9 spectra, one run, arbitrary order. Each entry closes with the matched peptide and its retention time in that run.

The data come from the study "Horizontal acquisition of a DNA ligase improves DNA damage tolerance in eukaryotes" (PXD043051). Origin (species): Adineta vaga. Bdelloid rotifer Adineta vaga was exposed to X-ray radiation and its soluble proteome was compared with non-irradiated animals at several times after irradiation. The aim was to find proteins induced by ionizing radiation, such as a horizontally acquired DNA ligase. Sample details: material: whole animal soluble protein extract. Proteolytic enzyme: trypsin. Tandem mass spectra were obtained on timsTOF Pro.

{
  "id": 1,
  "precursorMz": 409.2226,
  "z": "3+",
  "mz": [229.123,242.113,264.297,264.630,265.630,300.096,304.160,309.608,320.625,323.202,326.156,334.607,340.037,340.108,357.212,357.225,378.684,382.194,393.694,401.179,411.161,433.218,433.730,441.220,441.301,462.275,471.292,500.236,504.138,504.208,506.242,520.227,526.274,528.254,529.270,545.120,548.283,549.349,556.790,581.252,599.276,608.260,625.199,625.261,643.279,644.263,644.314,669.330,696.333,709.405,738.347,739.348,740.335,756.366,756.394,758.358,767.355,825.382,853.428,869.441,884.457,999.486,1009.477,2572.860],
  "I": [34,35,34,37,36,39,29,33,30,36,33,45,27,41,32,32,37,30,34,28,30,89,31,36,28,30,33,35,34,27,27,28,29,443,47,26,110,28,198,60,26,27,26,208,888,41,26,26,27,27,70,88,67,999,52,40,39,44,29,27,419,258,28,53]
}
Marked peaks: y2+ = 304.160, y3+ = 441.220, y4+ = 528.254, y4++ = 264.630, y5+ = 643.279, y6+ = 756.366, y6++ = 378.684, y7+ = 884.457, y8+ = 999.486, y9++ = 556.790, b9++ = 526.274, y5-H2O+ = 625.261, y6-H2O+ = 738.347, y7-H2O++ = 433.730, LDK internal = 357.212
Interpretation: ILDKLDSHER - confident, 99%
tR = 14.8 min

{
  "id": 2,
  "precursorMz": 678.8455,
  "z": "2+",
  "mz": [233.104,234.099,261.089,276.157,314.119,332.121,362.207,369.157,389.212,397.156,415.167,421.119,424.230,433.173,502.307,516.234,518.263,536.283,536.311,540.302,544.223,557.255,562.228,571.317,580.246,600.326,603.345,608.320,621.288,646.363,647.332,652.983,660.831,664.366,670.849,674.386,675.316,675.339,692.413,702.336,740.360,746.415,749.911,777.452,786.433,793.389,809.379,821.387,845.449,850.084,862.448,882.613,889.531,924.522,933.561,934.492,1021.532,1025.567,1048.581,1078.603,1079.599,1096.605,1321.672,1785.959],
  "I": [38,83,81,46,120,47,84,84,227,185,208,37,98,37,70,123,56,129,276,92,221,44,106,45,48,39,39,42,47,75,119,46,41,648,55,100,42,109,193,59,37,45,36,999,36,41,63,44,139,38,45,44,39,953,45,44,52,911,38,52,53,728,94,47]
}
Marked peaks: y2+ = 276.157, y4+ = 536.311, y5+ = 664.366, y6+ = 777.452, y7+ = 924.522, y8+ = 1025.567, y9+ = 1096.605, b2+ = 261.089, b4+ = 433.173, b5+ = 580.246, b7+ = 821.387, y5-H2O+ = 646.363, y5-NH3+ = 647.332, y9-H2O+ = 1078.603, y9-NH3++ = 540.302, b3-H2O+ = 314.119, b4-H2O+ = 415.167, b5-H2O+ = 562.228, b6-H2O+ = 675.316, a7+ = 793.389, TFL internal = 362.207, QLFE internal = 518.263, y9-H2O+ iso1 = 1079.599
Interpretation: EMATFLQLFEK - confident, 99%
tR = 86.5 min

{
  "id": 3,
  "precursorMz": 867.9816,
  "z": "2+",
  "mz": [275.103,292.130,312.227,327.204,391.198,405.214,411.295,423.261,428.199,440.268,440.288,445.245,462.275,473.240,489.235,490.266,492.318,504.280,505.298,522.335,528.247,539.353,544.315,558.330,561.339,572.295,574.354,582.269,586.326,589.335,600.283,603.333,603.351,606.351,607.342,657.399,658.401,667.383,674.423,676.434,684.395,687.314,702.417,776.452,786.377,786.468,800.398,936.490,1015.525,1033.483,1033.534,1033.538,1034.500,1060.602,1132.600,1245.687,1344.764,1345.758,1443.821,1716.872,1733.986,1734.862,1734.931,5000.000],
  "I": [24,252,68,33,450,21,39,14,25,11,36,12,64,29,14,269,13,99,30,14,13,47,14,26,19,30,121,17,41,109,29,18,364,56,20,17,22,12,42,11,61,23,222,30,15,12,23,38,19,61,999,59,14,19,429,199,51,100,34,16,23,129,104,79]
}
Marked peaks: y5+ = 505.298, y6+ = 606.351, y8+ = 776.452, y9+ = 936.490, y10+ = 1033.534, y11+ = 1132.600, y12+ = 1245.687, y13+ = 1344.764, y14+ = 1443.821, b2+ = 292.130, b3+ = 391.198, b4+ = 490.266, b5+ = 603.351, b6+ = 702.417, y10-H2O+ = 1015.525, b2-NH3+ = 275.103, b4-NH3+ = 473.240, b5-NH3+ = 586.326, a6+ = 674.423, VVI internal = 312.227, QVV internal = 327.204, VVIV internal = 411.295, PC[Carbamidomethyl]GI internal = 428.199, QVVI internal = 440.288, PC[Carbamidomethyl]GITA internal = 600.283
Interpretation: YQVVIVPC[Carbamidomethyl]GITASLSK - confident, 99%
tR = 72.9 min

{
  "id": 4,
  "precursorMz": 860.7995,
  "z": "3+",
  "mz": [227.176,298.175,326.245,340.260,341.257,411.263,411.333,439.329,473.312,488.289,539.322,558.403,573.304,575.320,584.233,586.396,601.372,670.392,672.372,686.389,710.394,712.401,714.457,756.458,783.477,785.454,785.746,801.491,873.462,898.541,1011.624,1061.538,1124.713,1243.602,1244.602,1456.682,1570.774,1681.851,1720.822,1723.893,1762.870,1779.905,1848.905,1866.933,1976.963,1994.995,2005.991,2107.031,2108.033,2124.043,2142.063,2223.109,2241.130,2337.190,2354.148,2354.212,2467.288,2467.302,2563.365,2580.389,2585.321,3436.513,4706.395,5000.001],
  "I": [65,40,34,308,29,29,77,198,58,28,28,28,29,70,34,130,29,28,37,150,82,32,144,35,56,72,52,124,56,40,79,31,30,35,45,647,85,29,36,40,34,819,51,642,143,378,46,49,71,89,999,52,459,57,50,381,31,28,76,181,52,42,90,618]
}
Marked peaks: y6+ = 710.394, y7+ = 873.462, y10+ = 1244.602, y12+ = 1456.682, y15+ = 1779.905, y16+ = 1866.933, y17+ = 1994.995, y18+ = 2142.063, y19+ = 2241.130, y20+ = 2354.212, y21+ = 2467.302, b2+ = 227.176, b3+ = 340.260, b4+ = 439.329, b5+ = 586.396, b6+ = 714.457, b7+ = 801.491, b8+ = 898.541, b9+ = 1011.624, b10+ = 1124.713, y15-NH3+ = 1762.870, y18-H2O+ = 2124.043, y19-H2O+ = 2223.109, y20-NH3+ = 2337.190, b7-H2O+ = 783.477, a4+ = 411.333, a5+ = 558.403, precursor+ = 2580.389, SPL internal = 298.175, IIV internal = 326.245, SPLL internal = 411.263, IIVF internal = 473.312, IVFQ internal = 488.289, PDNQE internal = 584.233
Interpretation: IIIVFQSPLLPDNQEYGEHLVR - confident, 99%
tR = 83.9 min

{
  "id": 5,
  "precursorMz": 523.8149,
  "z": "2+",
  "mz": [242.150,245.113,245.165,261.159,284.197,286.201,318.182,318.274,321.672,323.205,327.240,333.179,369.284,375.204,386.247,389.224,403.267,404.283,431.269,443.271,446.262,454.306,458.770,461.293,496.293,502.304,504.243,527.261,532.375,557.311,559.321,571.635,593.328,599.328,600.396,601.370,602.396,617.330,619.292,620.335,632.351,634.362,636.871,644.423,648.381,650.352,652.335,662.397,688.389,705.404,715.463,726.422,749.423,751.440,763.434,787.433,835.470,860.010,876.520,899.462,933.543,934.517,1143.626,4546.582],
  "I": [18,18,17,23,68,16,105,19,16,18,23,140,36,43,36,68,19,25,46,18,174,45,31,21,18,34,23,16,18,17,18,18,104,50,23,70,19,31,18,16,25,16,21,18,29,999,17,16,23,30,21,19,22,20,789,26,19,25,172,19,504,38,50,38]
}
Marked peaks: y3+ = 333.179, y4+ = 446.262, y5+ = 593.328, y6+ = 650.352, y7+ = 763.434, y8+ = 876.520, y9+ = 933.543, b3+ = 284.197, b5+ = 454.306, b6+ = 601.370, y2-NH3+ = 245.113, y6-H2O+ = 632.351, FL internal = 261.159, LGF internal = 318.182, LLGF internal = 431.269
Interpretation: LGLLGFLADK - confident, 99%
tR = 79.9 min

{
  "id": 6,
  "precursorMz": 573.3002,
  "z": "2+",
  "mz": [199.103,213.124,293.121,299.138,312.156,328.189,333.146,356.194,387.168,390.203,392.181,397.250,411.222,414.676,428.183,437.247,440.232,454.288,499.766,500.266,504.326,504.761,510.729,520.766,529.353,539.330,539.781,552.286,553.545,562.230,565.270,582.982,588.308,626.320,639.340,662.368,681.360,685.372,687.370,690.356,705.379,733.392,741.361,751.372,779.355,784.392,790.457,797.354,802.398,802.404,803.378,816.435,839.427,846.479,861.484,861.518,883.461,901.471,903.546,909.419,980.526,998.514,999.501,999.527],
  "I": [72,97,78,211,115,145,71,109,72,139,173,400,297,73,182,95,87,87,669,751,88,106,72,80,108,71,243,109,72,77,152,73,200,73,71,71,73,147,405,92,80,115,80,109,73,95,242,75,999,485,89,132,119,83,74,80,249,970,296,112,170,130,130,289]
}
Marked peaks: y3+ = 411.222, y5+ = 687.370, y6+ = 802.398, y7+ = 901.471, y8+ = 998.514, y8++ = 499.766, b8+ = 999.501, y6-H2O+ = 784.392, y7-H2O+ = 883.461, y8-H2O+ = 980.526, PVD internal = 312.156, VDI internal = 328.189, DIY internal = 392.181, YYT internal = 428.183, y8++ iso1 = 500.266
Interpretation: FPVDIYYTK - confident, 99%
tR = 54.7 min

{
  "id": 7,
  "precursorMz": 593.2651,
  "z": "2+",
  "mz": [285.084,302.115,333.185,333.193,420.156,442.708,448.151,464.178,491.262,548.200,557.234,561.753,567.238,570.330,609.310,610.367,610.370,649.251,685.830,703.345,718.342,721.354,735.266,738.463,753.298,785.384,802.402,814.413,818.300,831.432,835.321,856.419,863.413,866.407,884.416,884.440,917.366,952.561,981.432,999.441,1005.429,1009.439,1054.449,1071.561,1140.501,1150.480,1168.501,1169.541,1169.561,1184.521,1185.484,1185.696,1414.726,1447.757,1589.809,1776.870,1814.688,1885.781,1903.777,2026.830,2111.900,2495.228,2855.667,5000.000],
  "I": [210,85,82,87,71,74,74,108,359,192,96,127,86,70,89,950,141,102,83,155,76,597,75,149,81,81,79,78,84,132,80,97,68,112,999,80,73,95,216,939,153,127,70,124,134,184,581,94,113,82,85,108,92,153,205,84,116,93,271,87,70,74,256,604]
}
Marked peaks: y2+ = 333.193, y4+ = 491.262, y6+ = 721.354, y7+ = 884.416, y7++ = 442.708, y8+ = 999.441, b2+ = 302.115, y6-H2O+ = 703.345, y7-H2O+ = 866.407, y8-H2O+ = 981.432, b7-H2O+ = 835.321
Interpretation: WDYETGTWK - confident, 99%
tR = 45.3 min

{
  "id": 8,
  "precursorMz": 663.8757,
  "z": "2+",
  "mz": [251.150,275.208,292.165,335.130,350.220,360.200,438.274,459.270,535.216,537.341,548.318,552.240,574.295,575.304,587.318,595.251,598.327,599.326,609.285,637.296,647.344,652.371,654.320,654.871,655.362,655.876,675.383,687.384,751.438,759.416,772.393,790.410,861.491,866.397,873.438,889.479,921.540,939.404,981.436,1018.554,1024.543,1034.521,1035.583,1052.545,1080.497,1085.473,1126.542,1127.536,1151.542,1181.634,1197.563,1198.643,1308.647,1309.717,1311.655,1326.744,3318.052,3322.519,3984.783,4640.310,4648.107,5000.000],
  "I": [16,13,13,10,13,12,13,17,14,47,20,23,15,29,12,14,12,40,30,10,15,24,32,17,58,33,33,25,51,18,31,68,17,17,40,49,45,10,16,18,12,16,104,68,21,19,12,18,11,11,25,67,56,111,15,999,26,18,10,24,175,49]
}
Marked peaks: y2+ = 275.208, y3+ = 438.274, y4+ = 537.341, y5+ = 652.371, y6+ = 751.438, y8+ = 921.540, y9+ = 1035.583, y10+ = 1198.643, b2+ = 292.165, b6+ = 675.383, b7+ = 790.410, b8+ = 889.479, b9+ = 1052.545, y9-NH3+ = 1018.554, y10-NH3+ = 1181.634, b7-H2O+ = 772.393, b9-H2O+ = 1034.521, a9+ = 1024.543, precursor-H2O++ = 654.871, precursor-NH3++ = 655.362, precursor+ = 1326.744
Interpretation: KYNGLVDVYKK - confident, 99%
tR = 19.9 min

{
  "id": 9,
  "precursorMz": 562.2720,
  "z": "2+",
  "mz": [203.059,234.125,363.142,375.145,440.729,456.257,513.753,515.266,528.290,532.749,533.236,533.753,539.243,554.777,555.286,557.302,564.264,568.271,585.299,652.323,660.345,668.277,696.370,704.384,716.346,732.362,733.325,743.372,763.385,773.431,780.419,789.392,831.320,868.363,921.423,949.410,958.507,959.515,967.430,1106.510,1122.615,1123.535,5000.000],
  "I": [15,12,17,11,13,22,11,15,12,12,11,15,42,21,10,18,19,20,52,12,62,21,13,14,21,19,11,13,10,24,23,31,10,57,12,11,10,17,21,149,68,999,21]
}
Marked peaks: y4+ = 539.243, y5+ = 668.277, y7+ = 868.363, y8+ = 967.430, b4+ = 456.257, b5+ = 585.299, b6+ = 732.362, b7+ = 789.392, b8+ = 949.410, y3-NH3+ = 375.145, b5-NH3+ = 568.271, a5+ = 557.302, a8+ = 921.423, precursor+ = 1123.535
Interpretation: RVAEEFGC[Carbamidomethyl]R - confident, 99%
tR = 10.9 min